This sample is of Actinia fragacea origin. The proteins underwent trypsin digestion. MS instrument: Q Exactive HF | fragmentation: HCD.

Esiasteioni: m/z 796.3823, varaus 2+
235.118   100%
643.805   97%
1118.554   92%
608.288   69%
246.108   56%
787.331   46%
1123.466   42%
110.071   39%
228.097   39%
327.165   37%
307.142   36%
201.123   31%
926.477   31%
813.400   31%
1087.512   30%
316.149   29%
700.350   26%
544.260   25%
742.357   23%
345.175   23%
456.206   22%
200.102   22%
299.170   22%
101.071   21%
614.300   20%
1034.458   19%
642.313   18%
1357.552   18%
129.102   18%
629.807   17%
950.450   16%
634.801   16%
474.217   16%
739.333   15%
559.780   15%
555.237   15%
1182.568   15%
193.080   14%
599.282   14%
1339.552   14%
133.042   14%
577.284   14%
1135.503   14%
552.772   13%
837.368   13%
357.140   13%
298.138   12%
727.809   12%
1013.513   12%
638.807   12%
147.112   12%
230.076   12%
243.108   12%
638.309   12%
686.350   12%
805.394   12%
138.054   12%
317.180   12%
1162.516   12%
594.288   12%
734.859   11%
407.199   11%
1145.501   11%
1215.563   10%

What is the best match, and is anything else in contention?
  SGTVEPHELHQALSS (prob. 0.99)

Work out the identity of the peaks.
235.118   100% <internal PH>
643.805   97% <b12++>
1118.554   92% <y10>
608.288   69% <b11++>
246.108   56% <b3>
787.331   46% <none>
1123.466   42% <none>
110.071   39% <immonium H>
228.097   39% <b3-H2O>
327.165   37% <b4-H2O>
307.142   36% <none>
201.123   31% <internal TV>
926.477   31% <none>
813.400   31% <none>
1087.512   30% <b10>
316.149   29% <none>
700.350   26% <b13++>
544.260   25% <b10++>
742.357   23% <internal PHELHQ>
345.175   23% <b4>
456.206   22% <b5-H2O>
200.102   22% <internal QA>
299.170   22% <none>
101.071   21% <immonium Q>
614.300   20% <internal PHELH>
1034.458   19% <none>
642.313   18% <y6>
1357.552   18% <none>
129.102   18% <none>
629.807   17% <none>
950.450   16% <b9>
634.801   16% <b12-H2O++>
474.217   16% <b5>
739.333   15% <none>
559.780   15% <y10++>
555.237   15% <none>
1182.568   15% <none>
193.080   14% <y2>
599.282   14% <b11-H2O++>
1339.552   14% <none>
133.042   14% <none>
577.284   14% <none>
1135.503   14% <none>
552.772   13% <none>
837.368   13% <b8>
357.140   13% <none>
298.138   12% <none>
727.809   12% <none>
1013.513   12% <none>
638.807   12% <none>
147.112   12% <none>
230.076   12% <none>
243.108   12% <none>
638.309   12% <none>
686.350   12% <none>
805.394   12% <none>
138.054   12% <none>
317.180   12% <a4>
1162.516   12% <none>
594.288   12% <none>
734.859   11% <b14-H2O++>
407.199   11% <none>
1145.501   11% <none>
1215.563   10% <b11>

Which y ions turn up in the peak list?
y2, y6 and y10.

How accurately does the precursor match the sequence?
Referenced to the computed m/z of 796.3892, the error is -8.6 ppm.

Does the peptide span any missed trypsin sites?
None.